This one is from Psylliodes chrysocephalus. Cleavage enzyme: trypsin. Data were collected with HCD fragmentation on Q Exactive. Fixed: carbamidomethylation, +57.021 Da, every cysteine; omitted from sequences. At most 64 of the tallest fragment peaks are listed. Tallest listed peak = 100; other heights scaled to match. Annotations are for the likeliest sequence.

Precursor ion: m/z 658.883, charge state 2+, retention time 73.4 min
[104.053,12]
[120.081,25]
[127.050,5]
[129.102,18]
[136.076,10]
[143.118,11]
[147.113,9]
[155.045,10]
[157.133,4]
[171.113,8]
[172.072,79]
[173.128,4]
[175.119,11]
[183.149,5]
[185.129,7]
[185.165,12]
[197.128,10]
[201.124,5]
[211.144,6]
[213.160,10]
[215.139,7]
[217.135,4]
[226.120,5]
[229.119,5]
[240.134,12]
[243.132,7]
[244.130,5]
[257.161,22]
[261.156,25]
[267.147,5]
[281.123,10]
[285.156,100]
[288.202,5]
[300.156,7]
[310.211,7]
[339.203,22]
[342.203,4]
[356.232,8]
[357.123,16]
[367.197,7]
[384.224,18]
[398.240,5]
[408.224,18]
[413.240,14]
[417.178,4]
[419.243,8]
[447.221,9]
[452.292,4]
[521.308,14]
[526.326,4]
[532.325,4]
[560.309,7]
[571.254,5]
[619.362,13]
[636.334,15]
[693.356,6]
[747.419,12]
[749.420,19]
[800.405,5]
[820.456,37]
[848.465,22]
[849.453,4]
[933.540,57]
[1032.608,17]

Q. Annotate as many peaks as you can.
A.
120.081: Imm-F
129.102: y1-H2O
147.113: y1
155.045: b2-NH3
157.133: int. LA-CO
172.072: b2
185.129: int. LA
185.165: int. LV-CO
201.124: int. ID-CO
213.160: int. LV
229.119: int. ID
244.130: y2-NH3
257.161: a3
261.156: y2
267.147: b3-H2O
285.156: b3
300.156: int. AID
342.203: int. IDL
367.197: b4-NH3
384.224: b4
408.224: y3
413.240: int. LAID
521.308: y4
636.334: y5
749.420: y6
820.456: y7
933.540: y8
1032.608: y9

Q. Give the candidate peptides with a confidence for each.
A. GNLVLAIDLFNK
Match confidence: 99%

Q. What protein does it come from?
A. Mitochondrial import receptor subunit TOM70 (PSYICH_LOCUS605, A0A9P0G6I2), residues 492 to 503.

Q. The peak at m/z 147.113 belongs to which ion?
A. m/z 147.113 is labelled y1, which refers to the last residue (K), charge 1+.

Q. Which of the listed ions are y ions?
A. y1, y2, y3, y4, y5, y6, y7, y8 and y9.